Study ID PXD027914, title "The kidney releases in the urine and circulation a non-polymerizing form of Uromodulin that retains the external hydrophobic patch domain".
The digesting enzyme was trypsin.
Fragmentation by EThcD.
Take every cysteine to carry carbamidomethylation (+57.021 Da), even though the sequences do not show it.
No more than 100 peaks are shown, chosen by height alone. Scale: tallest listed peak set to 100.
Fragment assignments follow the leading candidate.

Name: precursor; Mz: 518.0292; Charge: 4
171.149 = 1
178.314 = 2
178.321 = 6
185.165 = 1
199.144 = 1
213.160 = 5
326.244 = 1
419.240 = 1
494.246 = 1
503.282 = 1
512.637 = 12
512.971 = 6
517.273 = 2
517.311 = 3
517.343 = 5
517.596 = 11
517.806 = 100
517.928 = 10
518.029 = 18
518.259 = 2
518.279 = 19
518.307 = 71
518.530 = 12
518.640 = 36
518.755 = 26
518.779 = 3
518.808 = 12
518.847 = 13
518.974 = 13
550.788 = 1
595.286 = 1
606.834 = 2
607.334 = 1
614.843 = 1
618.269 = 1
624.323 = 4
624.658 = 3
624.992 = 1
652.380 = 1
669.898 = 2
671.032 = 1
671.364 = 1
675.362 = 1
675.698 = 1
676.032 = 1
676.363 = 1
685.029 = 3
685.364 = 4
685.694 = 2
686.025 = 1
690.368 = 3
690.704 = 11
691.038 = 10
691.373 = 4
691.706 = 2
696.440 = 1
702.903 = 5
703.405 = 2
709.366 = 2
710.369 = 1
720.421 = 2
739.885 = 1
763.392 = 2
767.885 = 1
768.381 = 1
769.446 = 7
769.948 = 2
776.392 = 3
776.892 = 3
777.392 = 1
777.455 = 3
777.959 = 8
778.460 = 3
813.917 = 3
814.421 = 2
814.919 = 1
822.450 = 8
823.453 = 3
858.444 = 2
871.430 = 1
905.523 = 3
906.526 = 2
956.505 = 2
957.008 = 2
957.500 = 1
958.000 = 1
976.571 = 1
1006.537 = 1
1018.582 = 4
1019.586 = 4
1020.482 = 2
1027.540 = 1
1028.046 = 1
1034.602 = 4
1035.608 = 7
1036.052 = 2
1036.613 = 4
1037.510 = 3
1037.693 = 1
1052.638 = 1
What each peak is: parent++++ isotope (518.279) | parent++++ (518.029) | parent++++ 2nd isotope (518.530) | y16+++ (624.323) | parent++++ 3rd isotope (518.779) | parent+++ (690.368) | y16+++ isotope (624.658) | z14++ (813.917) | c17++ (956.505) | c17++ isotope (957.008) | z14++ isotope (814.421) | c7 (858.444) | z11++ (606.834) | z11++ isotope (607.334) | b2 (199.144) | z14++ 2nd isotope (814.919) | y11++ (614.843) | z15++ (871.430) | y16+++ 2nd isotope (624.992) | a2 (171.149)
Sequences that fit:
1. VVLDNYHSGIQAAHYLLR, 45%
2. VVLDNYHSGLQAAHYLLR, 45%
These differ only by I and L, which have the same mass.
Observed mass: 2068.088 Da